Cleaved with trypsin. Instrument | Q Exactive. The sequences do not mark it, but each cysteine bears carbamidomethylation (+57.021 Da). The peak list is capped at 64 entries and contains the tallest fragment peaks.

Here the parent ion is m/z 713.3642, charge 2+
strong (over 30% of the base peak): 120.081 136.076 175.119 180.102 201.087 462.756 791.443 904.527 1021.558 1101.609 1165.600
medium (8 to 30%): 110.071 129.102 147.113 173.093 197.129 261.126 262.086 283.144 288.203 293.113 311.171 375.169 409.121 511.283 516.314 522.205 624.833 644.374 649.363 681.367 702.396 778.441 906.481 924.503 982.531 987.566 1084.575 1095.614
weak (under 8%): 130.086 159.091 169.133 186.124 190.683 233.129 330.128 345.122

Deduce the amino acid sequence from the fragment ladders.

Since the precursor at m/z 713.3642 has charge 2+, its neutral mass is 1424.714 Da.

Reading the y ions from the C-terminus, with water plus a proton (19.018) as the start:
y1 175.119: +156.101 = R
y2 288.203: +113.084 = L/I
y4 516.314: +228.111 = a gap consistent with D + L/I, or E + V, or M + P
y5 644.374: +128.060 = Q
y6 791.443: +147.069 = F
y7 904.527: +113.084 = L/I
y9 1165.600: +261.073 = a gap consistent with C(+57.02) + T, or M(+15.99) + N
Delta mass, final y ion to intact peptide (MH+): 260.12 = a gap consistent with L/I + M(+15.99), or P + Y

In the b series, reading runs from the N-terminus and begins at a proton (1.007):
b2 261.126: +260.119 = a gap consistent with L/I + M(+15.99), or P + Y
b3 375.169: +114.043 = N
b4 522.205: +147.036 = M(+15.99)

The steps fix (260.119 Da)NM[+15.9949]LFQ(228.111 Da)LR, where a mass stands for residues that they leave open. Mass does not tell L from I, so L stands for either.

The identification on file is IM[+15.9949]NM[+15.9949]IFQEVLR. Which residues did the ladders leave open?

260.119 = IM[+15.9949] (calculated 260.119)
228.111 = EV (calculated 228.111)
Its calculated mass is 1424.716 Da, and the precursor gives 1424.714.

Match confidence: 99%
Fragment annotation: 175.12 (y1), 288.20 (y2), 516.31 (y4), 644.37 (y5), 791.44 (y6), 904.53 (y7), 1165.60 (y9), 261.13 (b2), 375.17 (b3), 522.21 (b4), 987.57 (y8-CH4SO), 1101.61 (y9-CH4SO), 197.13 (b2-CH4SO), 311.17 (b3-CH4SO), 233.13 (a2), 681.37 (prec-CH4SO^2), 409.12 (int M[+15.9949]NM[+15.9949]), 120.08 (imm. F)